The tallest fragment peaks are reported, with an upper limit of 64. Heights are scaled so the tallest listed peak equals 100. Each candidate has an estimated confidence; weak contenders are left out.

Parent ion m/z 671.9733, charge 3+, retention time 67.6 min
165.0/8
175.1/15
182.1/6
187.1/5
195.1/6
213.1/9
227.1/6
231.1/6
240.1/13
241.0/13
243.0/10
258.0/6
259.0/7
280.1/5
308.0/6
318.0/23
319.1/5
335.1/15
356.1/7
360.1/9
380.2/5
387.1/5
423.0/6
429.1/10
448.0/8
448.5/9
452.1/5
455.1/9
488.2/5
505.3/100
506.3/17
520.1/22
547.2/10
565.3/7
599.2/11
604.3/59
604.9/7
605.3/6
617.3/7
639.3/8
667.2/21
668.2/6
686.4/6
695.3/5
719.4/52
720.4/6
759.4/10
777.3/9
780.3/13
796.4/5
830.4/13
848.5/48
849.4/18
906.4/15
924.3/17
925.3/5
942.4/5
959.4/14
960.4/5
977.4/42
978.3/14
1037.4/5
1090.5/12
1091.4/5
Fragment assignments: {"175.1": "y1", "240.1": "b2-H2O", "241.0": "b2-NH3", "258.0": "b2", "318.0": "y2-NH3", "335.1": "y2", "360.1": "y6 2+", "452.1": "b4-H2O", "488.2": "y4-NH3", "505.3": "y4", "506.3": "y4 isotope", "599.2": "b5-H2O", "604.3": "y5", "617.3": "b5", "639.3": "b10-H2O 2+", "719.4": "y6", "720.4": "y6 isotope", "759.4": "b6-H2O", "777.3": "b6", "830.4": "y13 2+ or y7-H2O", "848.5": "y7", "849.4": "y7 isotope", "906.4": "b7-H2O", "924.3": "b7", "925.3": "b7 isotope", "959.4": "y8-H2O", "977.4": "y8", "978.3": "y8 isotope", "1037.4": "b8", "1090.5": "y9", "1091.4": "y9 isotope"}
First choice: EKPDFC[+57.0215]FLEEDVGIC[+57.0215]R [almost certain, 99%]
PTMs: carbamidomethylation on C6 and carbamidomethylation on C15
Chemical formula: C87H132N22O29S2
Share of listed intensity explained: 70%
Cleavages seen: 11 of 15
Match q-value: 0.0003

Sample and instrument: Proteins were cut into peptides with trypsin. For these spectra the fragmentation method was HCD. Fragments were measured at unit resolution, so match them within 0.5 m/z.